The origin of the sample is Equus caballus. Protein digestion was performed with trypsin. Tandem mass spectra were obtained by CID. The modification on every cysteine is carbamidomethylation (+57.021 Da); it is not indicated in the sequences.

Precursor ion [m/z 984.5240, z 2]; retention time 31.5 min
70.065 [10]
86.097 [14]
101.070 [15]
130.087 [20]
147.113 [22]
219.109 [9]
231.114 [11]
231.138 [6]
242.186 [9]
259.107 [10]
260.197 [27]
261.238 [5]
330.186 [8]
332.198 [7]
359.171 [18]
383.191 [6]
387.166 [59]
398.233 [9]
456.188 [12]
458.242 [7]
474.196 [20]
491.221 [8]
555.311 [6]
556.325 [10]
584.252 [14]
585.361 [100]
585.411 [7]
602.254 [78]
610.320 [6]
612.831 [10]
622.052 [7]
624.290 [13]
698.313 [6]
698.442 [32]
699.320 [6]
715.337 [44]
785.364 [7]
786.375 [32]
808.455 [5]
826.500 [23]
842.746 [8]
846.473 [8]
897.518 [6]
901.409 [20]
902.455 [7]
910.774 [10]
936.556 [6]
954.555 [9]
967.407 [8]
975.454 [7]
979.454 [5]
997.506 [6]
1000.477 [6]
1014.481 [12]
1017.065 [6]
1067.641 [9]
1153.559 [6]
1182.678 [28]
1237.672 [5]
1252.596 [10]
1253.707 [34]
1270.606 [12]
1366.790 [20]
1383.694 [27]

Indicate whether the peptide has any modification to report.
Yes, the peptide bears cyclisation to pyroglutamate on the N-terminus.

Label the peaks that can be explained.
{"147.11": "y1", "260.20": "y2", "585.36": "y5", "698.44": "y6", "826.50": "y7", "954.56": "y8", "1067.64": "y9", "1182.68": "y10", "1253.71": "y11", "1366.79": "y12", "259.11": "b2", "387.17": "b3", "474.20": "b4", "602.25": "b5", "715.34": "b6", "786.38": "b7", "901.41": "b8", "1014.48": "b9", "1270.61": "b11", "1383.69": "b12", "130.09": "y1-NH3", "242.19": "y2-H2O", "936.56": "y8-H2O", "846.47": "y15-H2O 2+", "456.19": "b4-H2O", "584.25": "b5-H2O", "698.31": "b6-NH3", "1252.60": "b11-H2O", "231.11": "a2", "359.17": "a3", "491.22": "internal-FQSQ", "70.07": "immonium P", "86.10": "immonium L/I", "101.07": "immonium Q"}

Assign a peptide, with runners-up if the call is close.
* [Gln->pyro-Glu]-QFQSQLADLQQLPDILK: 99%

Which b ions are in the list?
b2, b3, b4, b5, b6, b7, b8, b9, b11 and b12.

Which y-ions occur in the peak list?
y1, y2, y5, y6, y7, y8, y9, y10, y11 and y12.